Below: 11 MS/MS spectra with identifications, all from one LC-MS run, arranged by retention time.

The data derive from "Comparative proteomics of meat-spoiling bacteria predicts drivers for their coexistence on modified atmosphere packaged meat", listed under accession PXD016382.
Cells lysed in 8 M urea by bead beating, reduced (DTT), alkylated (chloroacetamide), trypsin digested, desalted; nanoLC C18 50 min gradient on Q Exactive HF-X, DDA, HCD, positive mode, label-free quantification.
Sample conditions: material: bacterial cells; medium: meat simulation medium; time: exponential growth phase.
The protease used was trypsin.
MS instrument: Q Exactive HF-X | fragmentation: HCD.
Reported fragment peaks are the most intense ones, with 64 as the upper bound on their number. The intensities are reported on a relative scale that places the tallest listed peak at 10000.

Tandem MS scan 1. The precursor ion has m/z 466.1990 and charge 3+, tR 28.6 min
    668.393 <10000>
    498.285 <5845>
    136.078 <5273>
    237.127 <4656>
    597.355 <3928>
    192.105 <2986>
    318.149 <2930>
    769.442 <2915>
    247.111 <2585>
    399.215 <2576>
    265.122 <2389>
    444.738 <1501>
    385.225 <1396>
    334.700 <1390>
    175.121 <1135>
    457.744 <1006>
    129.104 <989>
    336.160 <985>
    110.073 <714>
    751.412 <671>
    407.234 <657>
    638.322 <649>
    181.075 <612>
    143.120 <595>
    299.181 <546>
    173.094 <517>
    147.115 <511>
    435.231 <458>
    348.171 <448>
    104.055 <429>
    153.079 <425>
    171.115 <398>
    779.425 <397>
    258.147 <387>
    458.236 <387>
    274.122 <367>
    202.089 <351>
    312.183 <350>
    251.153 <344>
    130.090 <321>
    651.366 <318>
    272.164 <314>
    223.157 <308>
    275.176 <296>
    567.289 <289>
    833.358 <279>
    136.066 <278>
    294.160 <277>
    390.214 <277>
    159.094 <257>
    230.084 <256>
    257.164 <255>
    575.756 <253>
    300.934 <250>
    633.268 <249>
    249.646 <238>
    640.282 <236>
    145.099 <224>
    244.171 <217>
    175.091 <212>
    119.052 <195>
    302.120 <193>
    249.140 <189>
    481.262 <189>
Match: MDWEDNKNC[Carbamidomethyl]GK [good]
Calculated mass: 1395.5547 Da
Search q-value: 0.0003
Peak assignments: 104.055 -> Imm-M, 147.115 -> y(1)+, 159.094 -> Imm-W, 575.756 -> y(9)++, 633.268 -> y(10)++

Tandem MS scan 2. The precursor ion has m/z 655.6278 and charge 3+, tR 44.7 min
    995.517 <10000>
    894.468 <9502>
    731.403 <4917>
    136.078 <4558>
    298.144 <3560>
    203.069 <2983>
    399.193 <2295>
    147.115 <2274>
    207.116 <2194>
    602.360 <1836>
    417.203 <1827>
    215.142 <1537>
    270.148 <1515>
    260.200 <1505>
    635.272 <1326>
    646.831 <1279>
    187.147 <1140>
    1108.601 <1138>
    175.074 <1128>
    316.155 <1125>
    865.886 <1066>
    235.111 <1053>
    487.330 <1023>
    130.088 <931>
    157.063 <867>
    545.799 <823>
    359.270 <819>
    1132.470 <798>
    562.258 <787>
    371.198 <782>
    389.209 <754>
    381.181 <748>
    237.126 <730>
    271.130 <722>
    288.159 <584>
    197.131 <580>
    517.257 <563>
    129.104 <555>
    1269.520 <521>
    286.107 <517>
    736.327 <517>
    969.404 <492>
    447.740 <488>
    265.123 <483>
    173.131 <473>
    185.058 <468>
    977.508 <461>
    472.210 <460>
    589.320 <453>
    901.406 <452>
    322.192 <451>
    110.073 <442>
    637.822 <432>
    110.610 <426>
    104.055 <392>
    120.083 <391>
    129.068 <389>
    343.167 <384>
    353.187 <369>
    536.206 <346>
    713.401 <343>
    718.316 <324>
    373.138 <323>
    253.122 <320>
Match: YASGGFIHYC[Carbamidomethyl]EYPNMR [good]
Calculated mass: 1963.8345 Da
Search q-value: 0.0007
Peak assignments: 104.055 -> Imm-M, 110.073 -> Imm-H, 120.083 -> Imm-F, 136.078 -> Imm-Y, 207.116 -> a(2)+, 235.111 -> b(2)+, 417.203 -> b(8)++, 517.257 -> y(4)+, 635.272 -> y(9)++, 865.886 -> y(14)++, 901.406 -> y(15)++, 969.404 -> y(7)+, 1132.470 -> y(8)+, 1269.520 -> y(9)+

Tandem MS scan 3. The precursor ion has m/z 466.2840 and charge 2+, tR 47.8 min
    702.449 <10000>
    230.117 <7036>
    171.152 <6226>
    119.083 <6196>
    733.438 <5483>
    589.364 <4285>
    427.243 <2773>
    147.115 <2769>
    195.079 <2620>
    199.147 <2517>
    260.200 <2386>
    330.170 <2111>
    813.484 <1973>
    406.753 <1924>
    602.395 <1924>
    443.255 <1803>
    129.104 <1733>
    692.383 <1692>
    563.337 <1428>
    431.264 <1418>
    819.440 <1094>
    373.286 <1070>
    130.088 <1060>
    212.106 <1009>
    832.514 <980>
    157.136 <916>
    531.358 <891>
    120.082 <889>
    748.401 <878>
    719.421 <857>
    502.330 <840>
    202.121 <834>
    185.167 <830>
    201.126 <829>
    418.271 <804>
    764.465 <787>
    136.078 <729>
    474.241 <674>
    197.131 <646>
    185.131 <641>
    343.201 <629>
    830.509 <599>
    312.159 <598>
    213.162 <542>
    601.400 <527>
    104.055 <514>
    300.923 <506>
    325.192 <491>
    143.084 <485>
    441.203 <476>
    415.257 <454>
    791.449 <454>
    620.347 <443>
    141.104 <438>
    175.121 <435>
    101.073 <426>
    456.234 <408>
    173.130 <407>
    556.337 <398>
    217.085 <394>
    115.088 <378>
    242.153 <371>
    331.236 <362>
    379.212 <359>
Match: TQLSELLK [firm]
Calculated mass: 930.5386 Da
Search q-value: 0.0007
Peak assignments: 101.073 -> Imm-Q, 129.104 -> y(1)-H2O+, 130.088 -> y(1)-NH3+, 147.115 -> y(1)+, 202.121 -> a(2)+, 212.106 -> b(2)-H2O+, 230.117 -> b(2)+, 260.200 -> y(2)+, 312.159 -> int LSE-H2O, 325.192 -> b(3)-H2O+, 330.170 -> int LSE, 343.201 -> b(3)+, 373.286 -> y(3)+, 406.753 -> y(7)-H2O++, 443.255 -> int LSEL, 502.330 -> y(4)+, 589.364 -> y(5)+, 702.449 -> y(6)+, 813.484 -> y(7)-NH3+, 830.509 -> y(7)+

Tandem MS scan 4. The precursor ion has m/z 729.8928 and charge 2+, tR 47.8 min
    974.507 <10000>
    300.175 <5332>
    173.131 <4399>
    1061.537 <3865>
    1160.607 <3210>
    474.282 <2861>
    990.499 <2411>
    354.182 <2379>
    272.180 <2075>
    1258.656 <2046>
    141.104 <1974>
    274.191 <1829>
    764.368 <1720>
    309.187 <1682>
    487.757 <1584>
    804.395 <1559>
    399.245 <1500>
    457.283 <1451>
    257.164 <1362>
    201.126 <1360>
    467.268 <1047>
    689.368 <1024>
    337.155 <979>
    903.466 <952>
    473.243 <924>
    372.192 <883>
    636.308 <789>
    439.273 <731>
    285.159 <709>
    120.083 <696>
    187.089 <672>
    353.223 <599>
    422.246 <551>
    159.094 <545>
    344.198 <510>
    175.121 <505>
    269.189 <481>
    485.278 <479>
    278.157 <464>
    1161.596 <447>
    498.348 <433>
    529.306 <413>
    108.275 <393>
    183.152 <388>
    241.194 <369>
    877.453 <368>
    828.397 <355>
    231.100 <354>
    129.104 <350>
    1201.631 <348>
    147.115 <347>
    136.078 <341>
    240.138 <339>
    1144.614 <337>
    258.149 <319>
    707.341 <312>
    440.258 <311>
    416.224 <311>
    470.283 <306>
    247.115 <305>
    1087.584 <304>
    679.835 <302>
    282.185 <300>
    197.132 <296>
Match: SIGGGLPIGAYGGPDK [firm]
Calculated mass: 1457.7514 Da
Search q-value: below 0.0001
Peak assignments: 129.104 -> y(1)-H2O+, 136.078 -> Imm-Y, 147.115 -> y(1)+, 173.131 -> a(2)+, 201.126 -> b(2)+, 240.138 -> b(3)-H2O+, 258.149 -> b(3)+, 285.159 -> int IGGG, 344.198 -> a(5)+, 354.182 -> b(5)-H2O+, 372.192 -> b(5)+, 416.224 -> y(4)+, 457.283 -> a(6)+, 467.268 -> b(6)-H2O+, 473.243 -> y(5)+, 485.278 -> b(6)+, 487.757 -> y(10)++, 636.308 -> y(6)+, 707.341 -> y(7)+, 764.368 -> y(8)+, 877.453 -> y(9)+, 974.507 -> y(10)+, 1087.584 -> y(11)+, 1144.614 -> y(12)+, 1201.631 -> y(13)+, 1258.656 -> y(14)+
Probably mixed in: LWVASVDTQADVR, charge 2, m/z 730.39; its peaks: 175.121 -> y(1)+, 274.191 -> y(2)+, 300.175 -> b(2)+, 399.245 -> b(3)+, 470.283 -> b(4)+, 689.368 -> y(6)+, 804.395 -> y(7)+, 903.466 -> y(8)+, 990.499 -> y(9)+, 1061.537 -> y(10)+, 1160.607 -> y(11)+

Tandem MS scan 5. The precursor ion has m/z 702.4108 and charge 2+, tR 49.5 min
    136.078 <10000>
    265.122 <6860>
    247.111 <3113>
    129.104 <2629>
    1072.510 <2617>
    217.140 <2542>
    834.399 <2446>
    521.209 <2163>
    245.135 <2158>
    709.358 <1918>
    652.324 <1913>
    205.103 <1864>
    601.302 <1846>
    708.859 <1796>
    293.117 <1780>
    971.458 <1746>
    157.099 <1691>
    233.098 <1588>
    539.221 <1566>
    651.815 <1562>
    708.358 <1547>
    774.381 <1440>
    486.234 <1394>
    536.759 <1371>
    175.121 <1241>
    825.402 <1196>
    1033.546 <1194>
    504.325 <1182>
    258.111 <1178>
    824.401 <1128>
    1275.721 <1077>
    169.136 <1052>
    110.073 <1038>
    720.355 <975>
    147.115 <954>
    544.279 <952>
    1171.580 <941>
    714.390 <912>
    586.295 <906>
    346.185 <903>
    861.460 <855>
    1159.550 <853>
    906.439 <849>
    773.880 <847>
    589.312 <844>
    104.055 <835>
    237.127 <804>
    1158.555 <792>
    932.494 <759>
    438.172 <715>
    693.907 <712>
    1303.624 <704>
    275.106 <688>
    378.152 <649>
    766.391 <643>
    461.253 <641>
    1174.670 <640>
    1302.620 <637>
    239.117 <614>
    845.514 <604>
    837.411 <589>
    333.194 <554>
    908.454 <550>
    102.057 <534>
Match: KTESLLTLELEK [good]
Calculated mass: 1402.7919 Da
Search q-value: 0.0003
Peak assignments: 147.115 -> y(1)+, 714.390 -> y(6)-H2O+, 845.514 -> y(7)+, 1174.670 -> y(10)+, 1275.721 -> y(11)+

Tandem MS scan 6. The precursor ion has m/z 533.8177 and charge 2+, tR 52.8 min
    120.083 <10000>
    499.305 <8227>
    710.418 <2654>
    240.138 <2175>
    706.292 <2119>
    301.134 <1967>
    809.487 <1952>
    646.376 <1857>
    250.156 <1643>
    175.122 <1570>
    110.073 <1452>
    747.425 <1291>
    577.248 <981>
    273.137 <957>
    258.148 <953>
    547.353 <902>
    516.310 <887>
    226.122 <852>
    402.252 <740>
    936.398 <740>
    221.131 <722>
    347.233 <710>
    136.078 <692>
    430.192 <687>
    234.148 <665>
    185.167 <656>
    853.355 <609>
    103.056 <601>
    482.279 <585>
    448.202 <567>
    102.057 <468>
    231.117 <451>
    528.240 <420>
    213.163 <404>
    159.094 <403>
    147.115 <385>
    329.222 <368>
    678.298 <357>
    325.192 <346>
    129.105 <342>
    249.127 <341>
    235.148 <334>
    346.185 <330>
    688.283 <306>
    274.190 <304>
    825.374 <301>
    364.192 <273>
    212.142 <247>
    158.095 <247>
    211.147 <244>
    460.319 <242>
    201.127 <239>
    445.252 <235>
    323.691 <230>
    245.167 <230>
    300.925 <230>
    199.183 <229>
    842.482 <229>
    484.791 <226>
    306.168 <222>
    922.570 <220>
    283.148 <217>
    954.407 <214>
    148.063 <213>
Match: GSIVYSILSK [firm]
Calculated mass: 1065.6070 Da
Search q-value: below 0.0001
Peak assignments: 129.105 -> y(1)-H2O+, 136.078 -> Imm-Y, 147.115 -> y(1)+, 234.148 -> y(2)+, 240.138 -> b(3)-H2O+, 258.148 -> b(3)+, 329.222 -> y(3)-H2O+, 347.233 -> y(3)+, 460.319 -> y(4)+, 547.353 -> y(5)+, 710.418 -> y(6)+, 809.487 -> y(7)+, 922.570 -> y(8)+
Probably mixed in: HYFEEFTFPQVR, charge 3, m/z 533.93; its peaks: 175.122 -> y(1)+, 274.190 -> y(2)+, 301.134 -> b(2)+, 402.252 -> y(3)+, 448.202 -> b(3)+, 499.305 -> y(4)+, 577.248 -> b(4)+, 646.376 -> y(5)+, 706.292 -> b(5)+, 747.425 -> y(6)+, 954.407 -> b(7)+

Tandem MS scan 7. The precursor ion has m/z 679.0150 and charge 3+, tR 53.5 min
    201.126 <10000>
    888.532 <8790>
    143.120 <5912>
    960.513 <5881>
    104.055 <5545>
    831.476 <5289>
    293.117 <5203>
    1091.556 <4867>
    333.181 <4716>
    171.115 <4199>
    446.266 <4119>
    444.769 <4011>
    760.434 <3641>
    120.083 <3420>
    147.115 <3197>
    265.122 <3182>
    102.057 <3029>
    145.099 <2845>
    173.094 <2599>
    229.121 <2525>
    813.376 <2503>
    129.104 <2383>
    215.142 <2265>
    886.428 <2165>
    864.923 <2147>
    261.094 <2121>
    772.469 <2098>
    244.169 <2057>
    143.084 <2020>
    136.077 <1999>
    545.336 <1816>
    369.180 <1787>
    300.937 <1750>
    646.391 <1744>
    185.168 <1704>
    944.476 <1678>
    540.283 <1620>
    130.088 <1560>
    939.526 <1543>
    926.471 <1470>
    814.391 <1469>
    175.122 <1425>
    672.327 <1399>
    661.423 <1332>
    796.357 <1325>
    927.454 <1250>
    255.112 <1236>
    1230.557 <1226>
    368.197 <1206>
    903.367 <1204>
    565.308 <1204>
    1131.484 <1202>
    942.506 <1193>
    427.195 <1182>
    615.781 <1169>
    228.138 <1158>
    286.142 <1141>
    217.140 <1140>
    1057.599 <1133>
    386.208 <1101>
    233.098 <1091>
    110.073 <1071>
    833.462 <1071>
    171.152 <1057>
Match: TANGTIGSEIMEANTVIGEK [good]
Calculated mass: 2033.9939 Da
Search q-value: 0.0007
Peak assignments: 102.057 -> Imm-E, 104.055 -> Imm-M, 129.104 -> y(1)-H2O+, 130.088 -> y(1)-NH3+, 145.099 -> a(2)+, 147.115 -> y(1)+, 173.094 -> b(2)+, 333.181 -> y(3)+, 386.208 -> int NGTI, 427.195 -> b(5)-H2O+, 446.266 -> y(4)+, 540.283 -> b(6)-H2O+, 545.336 -> y(5)+, 646.391 -> y(6)+, 760.434 -> y(7)+, 813.376 -> b(9)-H2O+, 831.476 -> y(8)+, 926.471 -> b(10)-H2O+, 927.454 -> b(10)-NH3+, 942.506 -> y(9)-H2O+, 944.476 -> b(10)+, 960.513 -> y(9)+, 1091.556 -> y(10)+

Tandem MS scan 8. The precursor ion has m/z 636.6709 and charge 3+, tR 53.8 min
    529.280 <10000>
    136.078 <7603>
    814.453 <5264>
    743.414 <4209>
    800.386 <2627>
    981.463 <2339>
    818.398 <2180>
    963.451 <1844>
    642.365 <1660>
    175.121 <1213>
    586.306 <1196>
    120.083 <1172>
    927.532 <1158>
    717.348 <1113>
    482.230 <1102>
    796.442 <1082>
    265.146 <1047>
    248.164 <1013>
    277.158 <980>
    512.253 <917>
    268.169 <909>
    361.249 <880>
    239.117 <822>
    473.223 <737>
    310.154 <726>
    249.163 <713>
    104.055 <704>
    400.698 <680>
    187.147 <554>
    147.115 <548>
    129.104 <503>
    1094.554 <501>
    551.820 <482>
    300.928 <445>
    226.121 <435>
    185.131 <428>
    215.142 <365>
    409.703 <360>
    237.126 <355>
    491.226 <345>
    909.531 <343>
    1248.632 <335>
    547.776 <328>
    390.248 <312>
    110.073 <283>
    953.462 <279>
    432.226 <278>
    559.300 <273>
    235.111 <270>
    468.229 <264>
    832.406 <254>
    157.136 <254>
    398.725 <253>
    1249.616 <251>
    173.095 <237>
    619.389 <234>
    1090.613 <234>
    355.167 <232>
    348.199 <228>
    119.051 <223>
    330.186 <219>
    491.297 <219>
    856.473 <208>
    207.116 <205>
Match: THAYLMTYIATLPQER [firm]
Calculated mass: 1906.9611 Da
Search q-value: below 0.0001
Peak assignments: 104.055 -> Imm-M, 110.073 -> Imm-H, 136.078 -> Imm-Y, 157.136 -> int IA-CO, 173.095 -> int AT, 175.121 -> y(1)+, 185.131 -> int IA, 187.147 -> int TL-CO, 207.116 -> int AY-CO, 215.142 -> int TL, 226.121 -> int PQ, 235.111 -> int AY, 239.117 -> b(2)+, 249.163 -> int YL-CO, 265.146 -> y(4)++, 277.158 -> int YL, 310.154 -> b(3)+, 348.199 -> int AYL, 355.167 -> int PQE, 398.725 -> y(7)-H2O++, 400.698 -> b(7)-H2O++, 409.703 -> b(7)++, 432.226 -> y(3)+, 473.223 -> b(4)+, 482.230 -> b(8)-H2O++, 512.253 -> y(4)-NH3+, 529.280 -> y(4)+, 547.776 -> b(9)++, 586.306 -> b(5)+, 642.365 -> y(5)+, 717.348 -> b(6)+, 743.414 -> y(6)+, 796.442 -> y(7)-H2O+, 800.386 -> b(7)-H2O+, 814.453 -> y(7)+, 818.398 -> b(7)+, 909.531 -> y(8)-H2O+, 927.532 -> y(8)+, 953.462 -> a(8)+, 963.451 -> b(8)-H2O+, 981.463 -> b(8)+, 1090.613 -> y(9)+, 1094.554 -> b(9)+, 1248.632 -> b(11)-H2O+

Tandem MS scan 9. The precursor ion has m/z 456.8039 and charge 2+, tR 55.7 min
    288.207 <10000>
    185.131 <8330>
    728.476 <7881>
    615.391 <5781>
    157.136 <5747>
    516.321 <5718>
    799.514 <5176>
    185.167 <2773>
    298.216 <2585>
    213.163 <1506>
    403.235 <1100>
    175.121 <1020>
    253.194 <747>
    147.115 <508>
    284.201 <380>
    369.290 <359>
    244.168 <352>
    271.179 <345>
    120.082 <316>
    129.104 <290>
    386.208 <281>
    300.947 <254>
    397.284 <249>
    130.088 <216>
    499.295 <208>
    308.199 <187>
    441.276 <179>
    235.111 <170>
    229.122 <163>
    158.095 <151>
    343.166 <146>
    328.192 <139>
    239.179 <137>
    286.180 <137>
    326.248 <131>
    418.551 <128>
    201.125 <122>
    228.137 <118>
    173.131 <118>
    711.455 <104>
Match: IALVIDLR [firm]
Calculated mass: 911.5804 Da
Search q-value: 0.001
Peak assignments: 157.136 -> a(2)+, 158.095 -> y(1)-NH3+, 175.121 -> y(1)+, 185.131 -> b(2)+, 185.167 -> int LV-CO, 201.125 -> int ID-CO, 213.163 -> int LV, 229.122 -> int ID, 271.179 -> y(2)-NH3+, 284.201 -> int ALV, 288.207 -> y(2)+, 298.216 -> b(3)+, 308.199 -> y(5)++, 326.248 -> int LVI, 328.192 -> int VID, 369.290 -> a(4)+, 386.208 -> y(3)-NH3+, 397.284 -> b(4)+, 403.235 -> y(3)+, 441.276 -> int LVID, 499.295 -> y(4)-NH3+, 516.321 -> y(4)+, 615.391 -> y(5)+, 711.455 -> y(6)-NH3+, 728.476 -> y(6)+, 799.514 -> y(7)+

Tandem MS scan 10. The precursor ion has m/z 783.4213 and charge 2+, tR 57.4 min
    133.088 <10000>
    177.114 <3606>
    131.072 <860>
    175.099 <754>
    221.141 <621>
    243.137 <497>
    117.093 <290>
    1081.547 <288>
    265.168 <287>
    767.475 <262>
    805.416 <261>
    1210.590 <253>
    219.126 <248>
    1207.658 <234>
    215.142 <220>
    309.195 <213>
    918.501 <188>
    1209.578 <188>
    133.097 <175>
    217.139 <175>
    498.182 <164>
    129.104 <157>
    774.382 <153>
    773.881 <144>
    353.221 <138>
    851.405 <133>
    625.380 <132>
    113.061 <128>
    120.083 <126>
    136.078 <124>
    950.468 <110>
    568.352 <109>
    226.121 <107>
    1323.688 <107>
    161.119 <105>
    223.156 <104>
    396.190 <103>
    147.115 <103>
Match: IEIEYLSVDDLTR [good]
Calculated mass: 1564.7985 Da
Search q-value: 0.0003
Peak assignments: 136.078 -> Imm-Y, 215.142 -> a(2)+, 243.137 -> b(2)+, 805.416 -> y(7)+, 918.501 -> y(8)+, 1081.547 -> y(9)+, 1210.590 -> y(10)+, 1323.688 -> y(11)+

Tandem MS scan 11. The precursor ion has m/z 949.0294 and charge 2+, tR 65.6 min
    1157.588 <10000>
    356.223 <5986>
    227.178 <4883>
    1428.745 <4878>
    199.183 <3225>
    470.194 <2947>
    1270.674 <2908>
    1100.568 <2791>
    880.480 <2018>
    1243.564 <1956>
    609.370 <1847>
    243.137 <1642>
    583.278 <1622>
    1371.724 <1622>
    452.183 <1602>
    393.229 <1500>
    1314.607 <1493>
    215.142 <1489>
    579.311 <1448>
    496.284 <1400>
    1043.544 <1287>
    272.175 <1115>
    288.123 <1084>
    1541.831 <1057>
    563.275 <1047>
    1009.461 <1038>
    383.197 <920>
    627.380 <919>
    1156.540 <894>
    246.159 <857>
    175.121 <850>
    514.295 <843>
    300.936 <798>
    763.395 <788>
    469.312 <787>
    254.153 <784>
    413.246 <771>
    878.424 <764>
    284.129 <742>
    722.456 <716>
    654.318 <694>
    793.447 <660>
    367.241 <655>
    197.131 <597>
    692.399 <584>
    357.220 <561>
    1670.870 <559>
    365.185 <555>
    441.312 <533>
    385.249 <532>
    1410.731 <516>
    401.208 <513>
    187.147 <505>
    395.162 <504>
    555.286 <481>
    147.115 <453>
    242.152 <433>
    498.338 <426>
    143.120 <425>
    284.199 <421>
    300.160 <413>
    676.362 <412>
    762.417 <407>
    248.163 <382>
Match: ILEIGTLGGYSTLWFAR [firm]
Calculated mass: 1896.0145 Da
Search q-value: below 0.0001
Peak assignments: 175.121 -> y(1)+, 187.147 -> int TL-CO, 197.131 -> int TL-H2O, 199.183 -> a(2)+, 215.142 -> int TL, 227.178 -> b(2)+, 243.137 -> int LE, 246.159 -> y(2)+, 300.160 -> int EIG, 356.223 -> b(3)+, 385.249 -> int IGTL, 393.229 -> y(3)+, 401.208 -> int EIGT, 413.246 -> int LEIG, 441.312 -> a(4)+, 469.312 -> b(4)+, 579.311 -> y(4)+, 609.370 -> b(6)-H2O+, 627.380 -> b(6)+, 692.399 -> y(5)+, 722.456 -> b(7)-H2O+, 762.417 -> y(14)-H2O++, 793.447 -> y(6)+, 880.480 -> y(7)+, 1043.544 -> y(8)+, 1100.568 -> y(9)+, 1157.588 -> y(10)+, 1270.674 -> y(11)+, 1371.724 -> y(12)+, 1410.731 -> y(13)-H2O+, 1428.745 -> y(13)+, 1541.831 -> y(14)+, 1670.870 -> y(15)+